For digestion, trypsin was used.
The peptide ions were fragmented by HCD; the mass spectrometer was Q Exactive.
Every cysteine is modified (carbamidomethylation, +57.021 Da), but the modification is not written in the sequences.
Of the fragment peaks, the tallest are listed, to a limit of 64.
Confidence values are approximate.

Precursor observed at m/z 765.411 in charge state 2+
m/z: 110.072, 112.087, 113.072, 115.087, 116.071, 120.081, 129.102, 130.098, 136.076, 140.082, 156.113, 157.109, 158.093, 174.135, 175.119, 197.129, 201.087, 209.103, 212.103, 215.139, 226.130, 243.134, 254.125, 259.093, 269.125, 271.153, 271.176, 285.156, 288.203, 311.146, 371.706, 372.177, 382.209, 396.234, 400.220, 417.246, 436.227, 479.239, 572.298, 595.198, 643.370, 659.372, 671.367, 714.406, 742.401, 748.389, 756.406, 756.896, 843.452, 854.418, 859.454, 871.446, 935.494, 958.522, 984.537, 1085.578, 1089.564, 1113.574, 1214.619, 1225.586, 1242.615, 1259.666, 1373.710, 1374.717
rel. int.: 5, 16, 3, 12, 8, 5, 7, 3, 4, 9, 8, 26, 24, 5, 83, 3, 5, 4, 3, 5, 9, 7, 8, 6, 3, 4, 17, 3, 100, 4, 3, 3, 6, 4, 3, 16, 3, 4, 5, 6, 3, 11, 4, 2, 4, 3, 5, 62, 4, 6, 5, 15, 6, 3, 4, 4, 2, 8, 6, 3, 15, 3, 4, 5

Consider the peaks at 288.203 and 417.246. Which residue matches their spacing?
They sit 129.043 apart, and that matches glutamate (E) (residue mass 129.043).

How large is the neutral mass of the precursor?
Neutral mass = 2 × (m/z − 1.00728) = 1528.807 Da.

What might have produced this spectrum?
RNGLMVAEIEELR
Confidence: 0.99

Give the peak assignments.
[(112.087, "imm(R-NH3)"), (157.109, "y1-H2O+"), (158.093, "y1-NH3+"), (175.119, "y1+"), (201.087, "internal-AE"), (215.139, "internal-EI-CO"), (243.134, "internal-EI"), (254.125, "b2-NH3+"), (259.093, "internal-EE"), (271.153, "b2+"), (271.176, "y2-NH3+"), (285.156, "internal-NGL"), (288.203, "y2+"), (311.146, "b3-NH3+"), (371.706, "b7++"), (372.177, "internal-EIE"), (400.220, "y3-NH3+"), (417.246, "y3+"), (436.227, "b8++"), (572.298, "b5+"), (643.370, "a6+"), (659.372, "y5+"), (671.367, "b6+"), (714.406, "a7+"), (742.401, "b7+"), (756.406, "prec-H2O++"), (756.896, "prec-NH3++"), (843.452, "a8+"), (854.418, "b8-NH3+"), (859.454, "y7+"), (871.446, "b8+"), (958.522, "y8+"), (984.537, "b9+"), (1085.578, "a10+"), (1089.564, "y9+"), (1113.574, "b10+"), (1214.619, "a11+"), (1225.586, "b11-NH3+"), (1242.615, "b11+"), (1259.666, "y11+"), (1373.710, "y12+"), (1374.717, "y12+ iso1")]

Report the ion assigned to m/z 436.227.
You are looking at b8++ at m/z 436.227, which corresponds to the first 8 residues (RNGLMVAE), charge 2+.

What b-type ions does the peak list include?
b2, b5, b6, b7, b8, b9, b10 and b11.

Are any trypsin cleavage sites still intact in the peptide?
1 skipped, after R1.